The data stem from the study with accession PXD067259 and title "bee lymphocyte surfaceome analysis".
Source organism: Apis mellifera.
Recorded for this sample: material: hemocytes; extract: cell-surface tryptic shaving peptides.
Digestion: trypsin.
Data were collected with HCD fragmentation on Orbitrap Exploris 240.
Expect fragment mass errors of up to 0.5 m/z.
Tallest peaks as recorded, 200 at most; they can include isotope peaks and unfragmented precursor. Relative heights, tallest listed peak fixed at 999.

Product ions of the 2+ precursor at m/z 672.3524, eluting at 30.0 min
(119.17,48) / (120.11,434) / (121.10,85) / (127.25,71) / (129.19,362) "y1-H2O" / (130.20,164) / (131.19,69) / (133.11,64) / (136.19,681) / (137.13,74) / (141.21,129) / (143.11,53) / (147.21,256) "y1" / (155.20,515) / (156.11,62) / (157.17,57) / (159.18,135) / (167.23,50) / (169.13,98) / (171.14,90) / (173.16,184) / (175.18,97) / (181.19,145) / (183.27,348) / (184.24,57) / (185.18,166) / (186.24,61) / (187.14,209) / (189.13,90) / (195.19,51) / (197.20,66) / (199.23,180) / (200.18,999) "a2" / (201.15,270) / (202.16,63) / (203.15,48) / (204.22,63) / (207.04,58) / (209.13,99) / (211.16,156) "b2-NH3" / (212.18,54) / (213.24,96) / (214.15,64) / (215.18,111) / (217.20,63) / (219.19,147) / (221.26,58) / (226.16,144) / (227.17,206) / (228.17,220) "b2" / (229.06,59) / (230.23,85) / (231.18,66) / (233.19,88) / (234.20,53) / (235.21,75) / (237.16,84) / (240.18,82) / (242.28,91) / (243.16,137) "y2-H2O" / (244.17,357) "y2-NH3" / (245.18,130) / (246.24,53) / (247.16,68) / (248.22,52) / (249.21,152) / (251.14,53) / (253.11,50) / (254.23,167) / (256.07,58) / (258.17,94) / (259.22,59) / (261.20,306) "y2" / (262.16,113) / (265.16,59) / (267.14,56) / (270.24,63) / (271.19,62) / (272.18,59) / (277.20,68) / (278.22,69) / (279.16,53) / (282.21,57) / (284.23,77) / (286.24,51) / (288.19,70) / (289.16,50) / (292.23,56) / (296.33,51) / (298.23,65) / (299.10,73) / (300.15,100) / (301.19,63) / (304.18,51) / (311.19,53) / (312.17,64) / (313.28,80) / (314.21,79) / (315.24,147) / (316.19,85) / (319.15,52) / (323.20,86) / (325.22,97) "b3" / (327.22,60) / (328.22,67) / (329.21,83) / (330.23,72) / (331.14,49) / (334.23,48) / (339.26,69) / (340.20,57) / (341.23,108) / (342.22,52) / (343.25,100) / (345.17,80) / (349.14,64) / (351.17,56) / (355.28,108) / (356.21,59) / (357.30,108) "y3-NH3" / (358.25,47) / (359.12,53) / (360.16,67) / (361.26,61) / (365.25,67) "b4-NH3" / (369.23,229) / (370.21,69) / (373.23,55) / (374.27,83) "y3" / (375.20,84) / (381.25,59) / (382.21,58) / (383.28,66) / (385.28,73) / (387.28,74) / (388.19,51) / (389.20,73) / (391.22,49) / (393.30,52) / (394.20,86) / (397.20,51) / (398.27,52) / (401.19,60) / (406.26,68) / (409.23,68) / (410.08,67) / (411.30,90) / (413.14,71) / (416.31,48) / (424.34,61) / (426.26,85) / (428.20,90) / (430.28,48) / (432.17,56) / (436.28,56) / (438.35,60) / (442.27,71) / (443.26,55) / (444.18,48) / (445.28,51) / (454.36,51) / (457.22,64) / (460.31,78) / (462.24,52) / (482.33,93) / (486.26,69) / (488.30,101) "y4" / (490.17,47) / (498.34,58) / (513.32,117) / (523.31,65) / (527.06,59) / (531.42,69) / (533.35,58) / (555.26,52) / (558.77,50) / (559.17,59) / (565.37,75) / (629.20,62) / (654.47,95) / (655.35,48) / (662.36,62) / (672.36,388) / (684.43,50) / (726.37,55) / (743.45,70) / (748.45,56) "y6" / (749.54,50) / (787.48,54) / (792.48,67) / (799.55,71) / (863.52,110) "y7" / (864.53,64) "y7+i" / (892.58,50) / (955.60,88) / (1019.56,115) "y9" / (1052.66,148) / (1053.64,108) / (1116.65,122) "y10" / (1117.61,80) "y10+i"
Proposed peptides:
1. NIPGVDLM[Oxidation]NINK [near certain]
Modified residues: oxidation on M8; Elemental formula: C57H98N16O19S; Precursor mass error: -0.9 ppm; Intensity explained: 19%; Cleavages seen: 8 of 11; Order taken from the database: N1-I2, G4-V5, L7-M8